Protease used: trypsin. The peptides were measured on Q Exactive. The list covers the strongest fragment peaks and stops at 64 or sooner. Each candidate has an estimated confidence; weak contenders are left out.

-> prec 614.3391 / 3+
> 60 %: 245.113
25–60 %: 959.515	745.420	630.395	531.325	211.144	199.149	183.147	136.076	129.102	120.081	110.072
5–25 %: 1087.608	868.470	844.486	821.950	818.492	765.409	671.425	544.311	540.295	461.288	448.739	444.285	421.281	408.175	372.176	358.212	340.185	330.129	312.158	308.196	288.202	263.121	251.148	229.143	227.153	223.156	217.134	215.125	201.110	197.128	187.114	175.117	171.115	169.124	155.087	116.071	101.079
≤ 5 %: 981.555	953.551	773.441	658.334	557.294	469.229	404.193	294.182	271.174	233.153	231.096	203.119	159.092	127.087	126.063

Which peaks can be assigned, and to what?
y1 +R at 175.117, y2 +L at 288.202, y4 +GV at 444.285, y5 +S at 531.325, y6 +V at 630.395, y7 +D at 745.420, y8 +V at 844.486, y9 +D at 959.515, y10 +K at 1087.608, y10^2 at 544.311, y14^2 at 765.409, y15^2 +L at 821.950, y2-NH3 at 271.174, b3-H2O at 294.182, a2 at 171.115, EEA internal at 330.129, PLE internal at 340.185, LEE internal at 372.176, PLEE internal at 469.229

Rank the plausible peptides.
TPLEEAIKDVDVSGVLR
Assignment confidence: very strong, 99%

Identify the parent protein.
Major outer membrane protein (porA, P80672), residues 23 to 39.

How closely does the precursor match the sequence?
With a calculated m/z of 614.3387, the error comes to +0.7 ppm.